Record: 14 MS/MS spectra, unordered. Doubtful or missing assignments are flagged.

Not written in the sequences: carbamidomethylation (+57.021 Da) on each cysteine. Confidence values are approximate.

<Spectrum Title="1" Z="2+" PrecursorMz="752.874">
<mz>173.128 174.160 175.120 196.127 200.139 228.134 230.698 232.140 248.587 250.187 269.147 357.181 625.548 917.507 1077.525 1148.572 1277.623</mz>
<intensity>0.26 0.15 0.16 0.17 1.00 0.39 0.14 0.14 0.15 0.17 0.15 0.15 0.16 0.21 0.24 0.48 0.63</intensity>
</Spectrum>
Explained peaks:
ion	m/z
y1	175.120
a2	200.139
b2	228.134
b3	357.181
y8	917.507
y9	1077.525
y10	1148.572
y11	1277.623
Candidate: NIEACTELASQIR
Certainty: 90%

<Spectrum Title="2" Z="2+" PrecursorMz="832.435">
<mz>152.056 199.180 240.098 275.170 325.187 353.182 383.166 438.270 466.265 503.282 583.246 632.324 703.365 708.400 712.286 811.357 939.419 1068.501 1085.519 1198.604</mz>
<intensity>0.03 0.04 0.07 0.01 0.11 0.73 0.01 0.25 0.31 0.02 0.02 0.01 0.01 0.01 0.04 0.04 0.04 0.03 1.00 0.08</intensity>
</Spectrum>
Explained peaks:
ion	m/z
b2	240.098
y2	275.170
a3	325.187
b3	353.182
int. PGNN	383.166
a4	438.270
b4	466.265
y4	503.282
int. PGNNAE	583.246
y5	632.324
y6	703.365
y10-NH3	1068.501
y10	1085.519
y11	1198.604
Candidate: (pyro)-QQLIIPGNNAEEVQK
Certainty: 99%

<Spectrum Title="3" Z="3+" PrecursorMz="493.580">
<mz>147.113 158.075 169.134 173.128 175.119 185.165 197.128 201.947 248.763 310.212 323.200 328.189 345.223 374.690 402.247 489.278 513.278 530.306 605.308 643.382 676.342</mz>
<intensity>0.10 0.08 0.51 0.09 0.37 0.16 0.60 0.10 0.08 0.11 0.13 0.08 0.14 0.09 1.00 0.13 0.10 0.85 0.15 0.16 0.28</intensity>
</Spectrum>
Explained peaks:
ion	m/z
y1	175.119
y3	345.223
y4	402.247
y5-NH3	513.278
y5	530.306
y6	643.382
Candidate: TCETSLGSLQGAVR
Certainty: 90%

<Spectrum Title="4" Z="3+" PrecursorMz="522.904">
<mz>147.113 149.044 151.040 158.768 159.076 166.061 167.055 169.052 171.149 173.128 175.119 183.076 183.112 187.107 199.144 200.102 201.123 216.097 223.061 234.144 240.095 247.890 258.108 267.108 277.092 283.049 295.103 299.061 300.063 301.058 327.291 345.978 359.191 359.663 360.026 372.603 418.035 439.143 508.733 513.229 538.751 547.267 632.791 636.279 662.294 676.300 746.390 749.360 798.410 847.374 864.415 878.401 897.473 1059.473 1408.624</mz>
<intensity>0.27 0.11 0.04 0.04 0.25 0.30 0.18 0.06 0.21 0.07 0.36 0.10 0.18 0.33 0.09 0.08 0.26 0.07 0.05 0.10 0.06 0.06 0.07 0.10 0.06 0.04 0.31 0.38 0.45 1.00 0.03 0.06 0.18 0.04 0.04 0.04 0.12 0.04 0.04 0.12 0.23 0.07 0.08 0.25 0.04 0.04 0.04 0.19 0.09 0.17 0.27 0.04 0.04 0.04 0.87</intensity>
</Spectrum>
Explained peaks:
ion	m/z
b2	159.076
y1	175.119
b3	216.097
y8++	538.751
y10++	632.791
y11++	676.300
y6	864.415
y8-NH3	1059.473
y12	1408.624
Candidate: SAGSSTPDRFPCER
Certainty: 90%

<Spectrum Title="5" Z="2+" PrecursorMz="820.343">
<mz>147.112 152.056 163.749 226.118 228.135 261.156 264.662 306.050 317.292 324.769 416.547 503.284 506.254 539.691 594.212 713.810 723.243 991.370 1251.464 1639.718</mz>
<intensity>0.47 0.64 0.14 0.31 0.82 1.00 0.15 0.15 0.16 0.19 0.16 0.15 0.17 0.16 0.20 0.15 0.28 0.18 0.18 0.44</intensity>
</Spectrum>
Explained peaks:
ion	m/z
y1	147.112
y2	261.156
b10	1251.464
Candidate: ENDM(ox)ECVSRNQNK
Certainty: 90%

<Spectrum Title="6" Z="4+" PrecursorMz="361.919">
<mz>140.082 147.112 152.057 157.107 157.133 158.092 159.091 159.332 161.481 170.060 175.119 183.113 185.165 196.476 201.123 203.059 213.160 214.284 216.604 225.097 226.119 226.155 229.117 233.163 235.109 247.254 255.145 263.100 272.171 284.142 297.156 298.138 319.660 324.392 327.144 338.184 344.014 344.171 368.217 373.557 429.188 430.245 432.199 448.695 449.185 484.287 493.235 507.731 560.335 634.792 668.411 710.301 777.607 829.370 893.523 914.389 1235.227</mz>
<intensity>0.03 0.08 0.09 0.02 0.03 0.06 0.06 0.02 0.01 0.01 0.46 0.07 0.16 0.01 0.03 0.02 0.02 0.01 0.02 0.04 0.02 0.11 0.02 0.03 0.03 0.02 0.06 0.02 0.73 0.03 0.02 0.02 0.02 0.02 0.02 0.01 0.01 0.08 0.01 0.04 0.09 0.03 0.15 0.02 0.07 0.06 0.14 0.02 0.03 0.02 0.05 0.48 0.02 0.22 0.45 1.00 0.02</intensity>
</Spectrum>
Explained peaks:
ion	m/z
y1-H2O	157.107
y1-NH3	158.092
W immonium	159.091
y1	175.119
y3++	216.604
int. DF-CO	235.109
y2-NH3	255.145
int. DF	263.100
y2	272.171
b4++	298.138
b6++	429.188
y3	432.199
b7-H2O++	448.695
b7-NH3++	449.185
b5	710.301
b7	914.389
Candidate: WRDHDFGVCPR
Certainty: 99%

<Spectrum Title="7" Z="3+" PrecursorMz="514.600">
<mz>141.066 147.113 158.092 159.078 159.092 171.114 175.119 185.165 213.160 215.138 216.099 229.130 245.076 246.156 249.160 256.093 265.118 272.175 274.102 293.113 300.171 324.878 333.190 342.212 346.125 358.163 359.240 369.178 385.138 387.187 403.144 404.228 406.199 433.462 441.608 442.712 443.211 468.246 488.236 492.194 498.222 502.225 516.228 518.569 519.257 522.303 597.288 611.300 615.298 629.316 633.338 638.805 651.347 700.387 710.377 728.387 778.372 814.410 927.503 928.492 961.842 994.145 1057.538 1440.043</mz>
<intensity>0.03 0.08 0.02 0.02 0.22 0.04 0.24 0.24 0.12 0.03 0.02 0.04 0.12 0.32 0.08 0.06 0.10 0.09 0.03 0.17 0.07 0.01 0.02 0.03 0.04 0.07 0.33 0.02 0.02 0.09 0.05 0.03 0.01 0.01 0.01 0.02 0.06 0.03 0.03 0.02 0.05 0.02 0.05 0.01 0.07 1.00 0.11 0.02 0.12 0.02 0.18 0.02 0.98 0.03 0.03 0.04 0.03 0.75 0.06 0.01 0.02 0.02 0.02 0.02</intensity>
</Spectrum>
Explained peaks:
ion	m/z
int. GT-H2O	141.066
y1-NH3	158.092
int. GT	159.078
int. LG	171.114
y1	175.119
a2	185.165
b2	213.160
y2-NH3	229.130
int. DE	245.076
y2	246.156
int. GTD-H2O	256.093
int. YE-CO	265.118
int. GTD	274.102
int. YE	293.113
y3-NH3	342.212
int. TDE	346.125
int. DEL	358.163
y3	359.240
int. LGTD	387.187
int. GTDE	403.144
int. ELY	406.199
b5-H2O	468.246
y4	522.303
b6-H2O	597.288
b6	615.298
y5-H2O	633.338
y5	651.347
a7	700.387
b7-H2O	710.377
b7	728.387
y6	814.410
y7	927.503
Candidate: VLGTDELYEYIAR
Certainty: 99%

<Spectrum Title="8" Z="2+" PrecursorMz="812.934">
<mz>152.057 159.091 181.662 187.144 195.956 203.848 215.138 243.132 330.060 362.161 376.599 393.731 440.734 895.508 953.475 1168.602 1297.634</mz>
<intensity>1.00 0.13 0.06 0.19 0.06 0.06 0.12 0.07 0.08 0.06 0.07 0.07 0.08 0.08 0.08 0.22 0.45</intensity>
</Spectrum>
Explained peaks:
ion	m/z
a2	187.144
b2	215.138
y7	895.508
y10	1168.602
y11	1297.634
Candidate: LTIEGSETYLIVMR
Certainty: 90%

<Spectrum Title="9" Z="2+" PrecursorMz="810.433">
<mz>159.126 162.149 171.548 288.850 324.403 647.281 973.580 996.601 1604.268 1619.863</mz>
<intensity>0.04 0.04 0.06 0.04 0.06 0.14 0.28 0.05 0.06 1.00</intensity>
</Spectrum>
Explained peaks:
ion	m/z
y5	647.281
b9	973.580
p	1619.863
Candidate: RYLSGAIVLPCNEK
Certainty: 60%

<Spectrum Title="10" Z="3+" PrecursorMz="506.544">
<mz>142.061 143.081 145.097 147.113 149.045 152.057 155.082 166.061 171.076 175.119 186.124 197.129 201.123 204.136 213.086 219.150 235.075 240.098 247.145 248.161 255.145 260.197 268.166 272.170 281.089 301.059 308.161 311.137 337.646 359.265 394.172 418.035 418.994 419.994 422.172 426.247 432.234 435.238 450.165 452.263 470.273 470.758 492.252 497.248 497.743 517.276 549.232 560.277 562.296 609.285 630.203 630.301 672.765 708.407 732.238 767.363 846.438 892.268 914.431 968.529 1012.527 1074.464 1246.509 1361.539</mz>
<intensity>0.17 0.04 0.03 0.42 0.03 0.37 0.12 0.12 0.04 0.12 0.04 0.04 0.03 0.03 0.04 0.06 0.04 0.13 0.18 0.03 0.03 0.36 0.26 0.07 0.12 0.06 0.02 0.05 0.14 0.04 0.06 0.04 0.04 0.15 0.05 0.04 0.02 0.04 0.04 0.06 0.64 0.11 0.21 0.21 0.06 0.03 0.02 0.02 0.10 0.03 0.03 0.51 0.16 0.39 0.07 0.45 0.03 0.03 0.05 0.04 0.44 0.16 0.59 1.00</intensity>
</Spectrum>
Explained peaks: -
Candidate: none found

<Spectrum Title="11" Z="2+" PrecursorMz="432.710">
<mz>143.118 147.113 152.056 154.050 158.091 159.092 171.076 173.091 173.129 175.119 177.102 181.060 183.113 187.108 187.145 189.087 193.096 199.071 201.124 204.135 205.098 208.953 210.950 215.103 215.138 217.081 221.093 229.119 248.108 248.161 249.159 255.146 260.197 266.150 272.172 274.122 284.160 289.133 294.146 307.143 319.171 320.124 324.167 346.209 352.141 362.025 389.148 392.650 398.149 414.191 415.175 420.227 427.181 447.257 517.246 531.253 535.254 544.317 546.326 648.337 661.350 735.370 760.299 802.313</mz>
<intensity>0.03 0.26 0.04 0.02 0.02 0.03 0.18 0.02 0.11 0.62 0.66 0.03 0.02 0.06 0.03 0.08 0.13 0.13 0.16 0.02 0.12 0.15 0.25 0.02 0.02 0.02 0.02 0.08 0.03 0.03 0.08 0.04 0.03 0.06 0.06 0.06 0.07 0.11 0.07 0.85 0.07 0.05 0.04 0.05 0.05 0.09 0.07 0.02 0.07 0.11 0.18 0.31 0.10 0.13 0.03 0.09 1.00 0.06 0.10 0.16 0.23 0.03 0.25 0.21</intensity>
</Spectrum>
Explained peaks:
ion	m/z
y1	147.113
a2	189.087
b2-H2O	199.071
b2	217.081
y2-H2O	289.133
y2	307.143
int. DIC	389.148
y3	420.227
b4-H2O	427.181
y4-H2O	517.246
y4	535.254
y5	648.337
y6	735.370
Candidate: ESIDICK
Certainty: 98%

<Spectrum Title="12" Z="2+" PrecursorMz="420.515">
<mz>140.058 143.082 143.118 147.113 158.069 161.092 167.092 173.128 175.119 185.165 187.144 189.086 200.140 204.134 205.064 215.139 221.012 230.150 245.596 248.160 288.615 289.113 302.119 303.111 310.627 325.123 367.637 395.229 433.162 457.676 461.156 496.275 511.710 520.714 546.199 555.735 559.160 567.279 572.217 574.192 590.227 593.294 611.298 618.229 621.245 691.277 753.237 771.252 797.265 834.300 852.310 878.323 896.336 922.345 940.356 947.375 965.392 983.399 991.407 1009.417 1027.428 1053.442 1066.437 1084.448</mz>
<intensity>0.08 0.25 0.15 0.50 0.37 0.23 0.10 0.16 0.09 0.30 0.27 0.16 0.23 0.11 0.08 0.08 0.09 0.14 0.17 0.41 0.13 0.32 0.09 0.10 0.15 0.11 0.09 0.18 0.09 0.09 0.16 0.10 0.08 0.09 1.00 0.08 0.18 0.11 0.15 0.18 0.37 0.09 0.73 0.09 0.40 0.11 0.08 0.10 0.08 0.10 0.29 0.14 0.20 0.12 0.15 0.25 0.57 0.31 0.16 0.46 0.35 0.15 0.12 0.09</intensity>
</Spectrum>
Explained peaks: -
Candidate: no confident match

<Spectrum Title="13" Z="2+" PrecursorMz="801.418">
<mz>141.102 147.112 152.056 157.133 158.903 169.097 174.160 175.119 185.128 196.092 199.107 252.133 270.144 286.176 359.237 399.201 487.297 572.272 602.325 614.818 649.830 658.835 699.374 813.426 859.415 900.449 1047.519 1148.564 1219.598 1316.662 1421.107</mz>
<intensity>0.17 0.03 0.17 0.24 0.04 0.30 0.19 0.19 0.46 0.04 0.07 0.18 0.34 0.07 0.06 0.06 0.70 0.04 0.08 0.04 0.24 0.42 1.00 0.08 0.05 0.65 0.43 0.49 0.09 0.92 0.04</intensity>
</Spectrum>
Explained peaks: -
Candidate: no confident match

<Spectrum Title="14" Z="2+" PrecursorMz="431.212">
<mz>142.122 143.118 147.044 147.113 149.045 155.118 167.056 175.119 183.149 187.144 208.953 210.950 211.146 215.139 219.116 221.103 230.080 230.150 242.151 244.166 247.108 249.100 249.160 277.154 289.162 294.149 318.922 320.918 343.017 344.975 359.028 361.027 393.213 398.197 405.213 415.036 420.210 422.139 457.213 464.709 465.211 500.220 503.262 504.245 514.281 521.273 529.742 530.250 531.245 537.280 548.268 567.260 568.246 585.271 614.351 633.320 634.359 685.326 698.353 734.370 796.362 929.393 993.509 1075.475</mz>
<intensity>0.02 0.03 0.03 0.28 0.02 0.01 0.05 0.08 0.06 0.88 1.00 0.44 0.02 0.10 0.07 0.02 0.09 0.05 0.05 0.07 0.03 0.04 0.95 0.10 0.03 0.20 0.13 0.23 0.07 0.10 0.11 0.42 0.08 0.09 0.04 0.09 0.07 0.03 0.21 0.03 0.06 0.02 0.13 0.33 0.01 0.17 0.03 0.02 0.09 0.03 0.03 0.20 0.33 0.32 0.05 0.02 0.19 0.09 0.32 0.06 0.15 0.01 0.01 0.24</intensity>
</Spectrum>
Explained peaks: -
Candidate: unidentified

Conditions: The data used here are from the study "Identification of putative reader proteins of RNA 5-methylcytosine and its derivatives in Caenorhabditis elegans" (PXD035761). The sample originates from Caenorhabditis elegans. Enzyme: trypsin. These spectra were measured on Q Exactive. Fragment peaks have been charge-reduced to 1+ wherever their charge could be determined.